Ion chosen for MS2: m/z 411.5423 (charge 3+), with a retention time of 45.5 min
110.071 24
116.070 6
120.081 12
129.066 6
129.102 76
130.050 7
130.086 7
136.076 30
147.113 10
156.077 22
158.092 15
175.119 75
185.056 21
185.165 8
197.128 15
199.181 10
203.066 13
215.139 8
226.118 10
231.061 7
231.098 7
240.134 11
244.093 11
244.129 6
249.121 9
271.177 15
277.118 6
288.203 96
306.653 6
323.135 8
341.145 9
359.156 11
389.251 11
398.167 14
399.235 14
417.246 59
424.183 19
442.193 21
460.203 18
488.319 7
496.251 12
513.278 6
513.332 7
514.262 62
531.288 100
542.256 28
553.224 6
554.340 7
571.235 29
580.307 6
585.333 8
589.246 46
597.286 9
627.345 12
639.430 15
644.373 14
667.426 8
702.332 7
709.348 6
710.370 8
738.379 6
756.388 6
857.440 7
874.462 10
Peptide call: DDKTELNELR [leaning] or DDKTEINELR [doubtful]
Assigned peaks (first sequence): 158.092 [y1-NH3], 175.119 [y1], 203.066 [a2], 231.061 [b2], 231.098 [internal TE], 244.093 [internal NE], 244.129 [internal DK], 271.177 [y2-NH3], 288.203 [y2], 341.145 [b3-H2O], 359.156 [b3], 399.235 [y3-H2O], 417.246 [y3], 442.193 [b4-H2O], 460.203 [b4], 513.278 [y4-H2O], 514.262 [y4-NH3], 531.288 [y4], 571.235 [b5-H2O], 589.246 [b5], 627.345 [y5-NH3], 644.373 [y5], 702.332 [b6], 756.388 [y6-NH3], 857.440 [y7-NH3], 874.462 [y7]

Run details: The enzyme used for digestion was trypsin. The peptide ions were fragmented by HCD; the mass spectrometer was Orbitrap Exploris 480.